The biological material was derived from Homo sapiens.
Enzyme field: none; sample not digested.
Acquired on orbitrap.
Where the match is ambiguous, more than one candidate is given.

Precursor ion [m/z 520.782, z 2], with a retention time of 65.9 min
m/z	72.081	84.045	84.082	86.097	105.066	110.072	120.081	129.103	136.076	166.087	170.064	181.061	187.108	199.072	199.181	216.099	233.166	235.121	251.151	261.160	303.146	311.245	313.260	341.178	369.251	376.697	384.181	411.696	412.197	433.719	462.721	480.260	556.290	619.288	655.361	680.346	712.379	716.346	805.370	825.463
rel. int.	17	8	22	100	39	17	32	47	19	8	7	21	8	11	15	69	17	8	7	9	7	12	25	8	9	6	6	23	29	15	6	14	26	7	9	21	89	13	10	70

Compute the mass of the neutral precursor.
First m/z − 1.00728, then × 2: 1039.549 Da.

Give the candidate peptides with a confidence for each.
1) SQLGVYRAF	99%

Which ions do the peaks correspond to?
166.087 (y1), 556.290 (y4), 655.361 (y5), 712.379 (y6), 825.463 (y7), 216.099 (b2), 199.072 (b2-NH3), 72.081 (imm. V), 84.045 (imm. Q-NH3), 86.097 (imm. L/I), 120.081 (imm. F), 136.076 (imm. Y)

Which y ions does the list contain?
y1, y4, y5, y6 and y7.